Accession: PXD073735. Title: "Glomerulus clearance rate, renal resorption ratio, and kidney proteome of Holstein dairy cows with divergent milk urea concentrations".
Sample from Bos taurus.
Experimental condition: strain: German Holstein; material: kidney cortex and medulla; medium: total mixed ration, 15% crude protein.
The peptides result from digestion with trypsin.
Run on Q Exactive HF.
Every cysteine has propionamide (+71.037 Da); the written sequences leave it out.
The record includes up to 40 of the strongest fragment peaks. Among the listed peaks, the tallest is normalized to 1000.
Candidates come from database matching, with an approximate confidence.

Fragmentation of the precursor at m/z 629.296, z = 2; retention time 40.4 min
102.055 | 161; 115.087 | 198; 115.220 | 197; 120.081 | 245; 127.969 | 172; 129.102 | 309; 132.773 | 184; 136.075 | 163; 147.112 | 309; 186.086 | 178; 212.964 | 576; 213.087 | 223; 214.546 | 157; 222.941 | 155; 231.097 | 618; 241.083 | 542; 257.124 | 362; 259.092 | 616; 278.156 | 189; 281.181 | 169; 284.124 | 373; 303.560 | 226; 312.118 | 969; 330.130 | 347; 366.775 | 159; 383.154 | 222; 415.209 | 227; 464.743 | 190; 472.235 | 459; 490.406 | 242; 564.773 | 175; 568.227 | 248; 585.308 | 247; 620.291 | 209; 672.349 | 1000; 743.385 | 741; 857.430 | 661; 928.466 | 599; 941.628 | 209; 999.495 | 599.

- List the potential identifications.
  EEAANASLGHMK (prob. 99%)

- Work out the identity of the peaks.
  147.112 (y1), 278.156 (y2), 415.209 (y3), 472.235 (y4), 585.308 (y5), 672.349 (y6), 743.385 (y7), 857.430 (y8), 928.466 (y9), 464.743 (y9++), 999.495 (y10), 564.773 (y11++), 259.092 (b2), 330.130 (b3), 129.102 (y1-H2O), 241.083 (b2-H2O), 312.118 (b3-H2O), 383.154 (b4-H2O), 568.227 (b6-H2O), 102.055 (a1), 231.097 (a2), 620.291 (p-H2O++), 186.086 (int. AN), 257.124 (int. AAN)

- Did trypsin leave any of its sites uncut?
  No missed cleavages.

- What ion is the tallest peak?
  m/z 672.349 is labelled y6, which refers to the last 6 residues (SLGHMK), charge 1+.

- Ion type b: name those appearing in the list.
  b2 and b3.

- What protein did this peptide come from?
  Isoaspartyl peptidase/L-asparaginase (ASRGL1, Q32LE5), residues 245 to 256.